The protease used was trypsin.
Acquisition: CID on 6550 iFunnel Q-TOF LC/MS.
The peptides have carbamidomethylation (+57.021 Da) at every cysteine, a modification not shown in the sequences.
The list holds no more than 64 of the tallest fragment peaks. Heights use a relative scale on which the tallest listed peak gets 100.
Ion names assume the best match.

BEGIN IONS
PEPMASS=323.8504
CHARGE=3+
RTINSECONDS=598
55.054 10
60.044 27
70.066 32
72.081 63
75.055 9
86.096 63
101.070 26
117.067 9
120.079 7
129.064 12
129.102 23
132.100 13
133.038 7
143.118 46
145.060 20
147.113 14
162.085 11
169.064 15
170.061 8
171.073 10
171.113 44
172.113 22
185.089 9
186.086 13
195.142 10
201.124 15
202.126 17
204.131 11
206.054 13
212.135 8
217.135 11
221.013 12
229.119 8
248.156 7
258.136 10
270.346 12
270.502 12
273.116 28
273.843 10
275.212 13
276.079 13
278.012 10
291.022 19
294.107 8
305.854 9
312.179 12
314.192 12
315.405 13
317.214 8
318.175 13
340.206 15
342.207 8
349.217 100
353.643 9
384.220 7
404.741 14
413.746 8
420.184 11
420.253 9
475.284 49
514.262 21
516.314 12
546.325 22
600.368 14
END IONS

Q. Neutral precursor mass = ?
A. 968.529 Da, the result of (m/z minus 1.00728) times 3.

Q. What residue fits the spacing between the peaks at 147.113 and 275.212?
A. That is a gap of 128.099, so it matches lysine (K) (residue mass 128.095).

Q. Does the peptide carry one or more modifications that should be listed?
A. No.

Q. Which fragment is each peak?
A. y1+ 147.113; y2+ 275.212; y5+ 600.368; y6++ 349.217; b2+ 145.060; b3+ 273.116; y1-H2O+ 129.102; y6-H2O++ 340.206; a1+ 60.044; a2+ 117.067; precursor-NH3+++ 318.175; imm P 70.066; imm L/I 86.096; imm Q 101.070

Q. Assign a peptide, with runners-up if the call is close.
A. SGQPPDLKK [good, 95%]

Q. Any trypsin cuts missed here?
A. The chain stayed uncut after K8, which makes 1.

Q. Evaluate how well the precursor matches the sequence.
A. The mass error is +0.3 ppm, as the calculated m/z is 323.8503.

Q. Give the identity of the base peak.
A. The m/z 349.217 peak is y6++, meaning the last 6 residues (PPDLKK), charge 2+.